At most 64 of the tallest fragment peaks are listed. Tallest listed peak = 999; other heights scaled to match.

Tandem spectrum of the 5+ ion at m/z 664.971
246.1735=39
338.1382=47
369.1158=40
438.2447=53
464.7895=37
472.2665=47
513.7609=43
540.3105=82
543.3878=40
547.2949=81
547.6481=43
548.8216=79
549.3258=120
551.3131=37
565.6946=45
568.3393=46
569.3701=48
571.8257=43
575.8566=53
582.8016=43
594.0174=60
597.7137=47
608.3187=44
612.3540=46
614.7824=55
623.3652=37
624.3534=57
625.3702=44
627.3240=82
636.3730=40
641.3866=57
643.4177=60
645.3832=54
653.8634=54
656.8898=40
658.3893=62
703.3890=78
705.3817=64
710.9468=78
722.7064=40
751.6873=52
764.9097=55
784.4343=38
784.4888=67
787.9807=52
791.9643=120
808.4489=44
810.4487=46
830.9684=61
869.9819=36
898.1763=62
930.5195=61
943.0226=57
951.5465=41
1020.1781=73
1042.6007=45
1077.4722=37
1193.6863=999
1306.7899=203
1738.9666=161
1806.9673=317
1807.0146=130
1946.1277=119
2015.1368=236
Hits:
1) FISK[+57.0215]PNEVHKHPPAVYLLPPAREQLNLR - speculative, 10%
2) FISKPNEVH[+57.0215]KHPPAVYLLPPAREQLNLR - speculative, 10%
3) FISKPNEVHK[+57.0215]HPPAVYLLPPAREQLNLR - speculative, 5%
4) [+57.0215]-FISKPNEVHKHPPAVYLLPPAREQLNLR - speculative, 5%
Precursor neutral mass: 3319.819 Da
Labelled peaks, taking the likeliest candidate:
mz,ion
540.3105,y9-NH3++
547.2949,b14+++
548.8216,y9++
612.3540,b5-H2O
791.9643,y13++
830.9684,p++++
869.9819,b15++
1042.6007,y18++
1193.6863,y10
1738.9666,b15

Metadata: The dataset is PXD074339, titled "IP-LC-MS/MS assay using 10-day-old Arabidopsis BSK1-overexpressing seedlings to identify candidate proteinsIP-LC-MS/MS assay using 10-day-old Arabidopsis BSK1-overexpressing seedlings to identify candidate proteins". The sample analysed here came from Arabidopsis thaliana. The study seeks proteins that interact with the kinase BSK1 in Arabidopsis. Digestion protease: trypsin. Recorded with CID fragmentation (instrument: timsTOF Pro).